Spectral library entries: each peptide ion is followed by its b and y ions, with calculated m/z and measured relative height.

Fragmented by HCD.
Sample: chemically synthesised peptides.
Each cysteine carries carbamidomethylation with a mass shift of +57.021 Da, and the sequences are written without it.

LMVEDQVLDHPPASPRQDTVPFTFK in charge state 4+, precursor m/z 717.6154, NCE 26
```
• (147.113 30) y(1)
• (147.594 5) y(2)^2
• (245.132 341) b(2)
• (294.181 19) y(2)
• (344.200 50) b(3)
• (473.243 17) b(4)
• (563.298 34) y(15)^3
• (590.787 8) b(10)^2
• (608.985 18) y(16)^3
• (639.350 20) y(5)
• (647.327 15) y(17)^3
• (668.356 10) y(11)^2
• (685.022 35) y(18)^3
• (718.044 285) y(19)^3
• (760.731 58) y(20)^3
• (795.917 18) y(14)^2
• (799.073 168) y(21)^3
• (839.466 13) y(7)
• (842.087 372) y(22)^3
• (844.444 118) y(15)^2
• (875.110 999) y(23)^3
• (912.973 27) y(16)^2
• (918.790 176) y(24)^3
• (970.487 24) y(17)^2
• (1027.029 25) y(18)^2
• (1076.563 14) y(19)^2
```

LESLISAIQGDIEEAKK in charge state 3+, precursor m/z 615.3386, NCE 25
```
• (147.113 29) y(1)
• (243.134 378) b(2)
• (275.208 16) y(2)
• (330.166 72) b(3)
• (346.245 14) y(3)
• (443.250 28) b(4)
• (509.264 28) y(9)^2
• (565.806 33) y(10)^2
• (601.325 44) y(11)^2
• (604.330 18) y(5)
• (644.841 245) y(12)^2
• (701.383 270) y(13)^2
• (714.403 20) b(7)
• (717.414 35) y(6)
• (757.925 72) y(14)^2
• (801.441 999) y(15)^2
• (832.441 23) y(7)
• (865.962 165) y(16)^2
• (889.463 80) y(8)
• (1017.521 60) y(9)
• (1130.605 23) y(10)
• (1288.674 25) y(12)
```

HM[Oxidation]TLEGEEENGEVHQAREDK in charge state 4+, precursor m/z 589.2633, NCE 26
```
• (147.113 23) y(1)
• (250.120 65) b(4)^2
• (262.140 26) y(2)
• (285.102 72) b(2)
• (314.642 81) b(5)^2
• (343.152 59) b(6)^2
• (373.693 19) y(6)^2
• (386.149 167) b(3)
• (407.674 98) b(7)^2
• (428.209 92) y(11)^3
• (442.223 52) y(7)^2
• (471.224 62) y(12)^3
• (472.195 59) b(8)^2
• (491.757 114) y(8)^2
• (499.233 484) b(4)
• (514.238 107) y(13)^3
• (547.283 24) y(4)
• (556.278 69) y(9)^2
• (557.252 50) y(14)^3
• (576.259 194) y(15)^3
• (584.789 683) y(10)^2
• (622.248 27) b(11)^2
• (628.276 770) b(5)
• (641.810 999) y(11)^2
• (685.297 433) b(6)
• (698.305 145) b(18)^3
• (706.332 955) y(12)^2
• (736.647 20) b(19)^3
• (746.379 19) y(6)
• (770.853 978) y(13)^2
• (814.340 507) b(7)
• (835.374 103) y(14)^2
• (863.885 391) y(15)^2
• (883.438 54) y(7)
• (928.406 106) y(16)^2
• (943.383 222) b(8)
• (1072.425 57) b(9)
```

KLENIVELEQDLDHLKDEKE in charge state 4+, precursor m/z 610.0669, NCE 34
```
• (148.060 127) y(1)
• (242.186 37) b(2)
• (276.155 217) y(2)
• (299.682 25) b(5)^2
• (324.664 3) y(5)^2
• (349.216 122) b(6)^2
• (381.206 15) y(6)^2
• (405.198 200) y(3)
• (413.737 48) b(7)^2
• (449.735 78) y(7)^2
• (457.225 18) y(11)^3
• (485.272 272) b(4)
• (500.239 18) y(12)^3
• (507.249 59) y(8)^2
• (520.225 107) y(4)
• (537.934 35) y(13)^3
• (563.791 91) y(9)^2
• (598.356 999) b(5)
• (613.971 6) y(15)^3
• (621.304 195) y(10)^2
• (648.320 99) y(5)
• (685.333 217) y(11)^2
• (697.424 189) b(6)
• (732.694 4) y(18)^3
• (749.855 270) y(12)^2
• (761.404 47) y(6)
• (770.388 5) y(19)^3
• (770.399 5) b(13)^2
• (806.397 211) y(13)^2
• (826.467 262) b(7)
• (870.918 255) y(14)^2
• (898.463 71) y(7)
• (920.452 37) y(15)^2
• (939.551 52) b(8)
• (1013.490 32) y(8)
• (1068.594 10) b(9)
• (1126.574 21) y(9)
• (1241.601 9) y(10)
```

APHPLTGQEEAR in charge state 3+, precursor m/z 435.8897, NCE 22
```
• (169.097 67) b(2)
• (175.119 58) y(1)
• (246.156 202) y(2)
• (306.156 102) b(3)
• (309.174 133) b(6)^2
• (316.654 128) y(5)^2
• (375.199 407) y(3)
• (395.688 121) y(7)^2
• (401.714 289) b(8)^2
• (452.230 77) y(8)^2
• (466.235 120) b(9)^2
• (500.757 118) y(9)^2
• (504.241 999) y(4)
• (516.293 293) b(5)
• (530.757 59) b(10)^2
• (617.341 189) b(6)
• (632.300 128) y(5)
• (674.362 185) b(7)
• (689.321 176) y(6)
• (802.421 124) b(8)
```

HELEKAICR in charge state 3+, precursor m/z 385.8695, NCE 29
```
• (175.119 124) y(1)
• (224.620 55) y(3)^2
• (260.139 77) y(4)^2
• (267.109 413) b(2)
• (319.169 18) b(5)^2
• (324.187 131) y(5)^2
• (335.150 517) y(2)
• (354.687 263) b(6)^2
• (380.193 426) b(3)
• (388.708 41) y(6)^2
• (411.229 24) b(7)^2
• (445.250 104) y(7)^2
• (448.234 781) y(3)
• (509.235 395) b(4)
• (509.771 195) y(8)^2
• (519.271 999) y(4)
• (637.330 101) b(5)
• (647.366 104) y(5)
• (708.367 32) b(6)
• (776.408 43) y(6)
```

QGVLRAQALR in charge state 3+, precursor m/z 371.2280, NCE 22
```
• (175.119 49) y(1)
• (180.124 10) y(3)^2
• (186.087 17) b(2)
• (285.156 15) b(3)
• (288.203 59) y(2)
• (313.193 76) b(6)^2
• (357.722 999) y(6)^2
• (359.240 260) y(3)
• (414.264 857) y(7)^2
• (463.798 248) y(8)^2
• (469.283 28) b(9)^2
• (487.299 70) y(4)
• (492.309 362) y(9)^2
• (558.336 101) y(5)
• (625.378 55) b(6)
```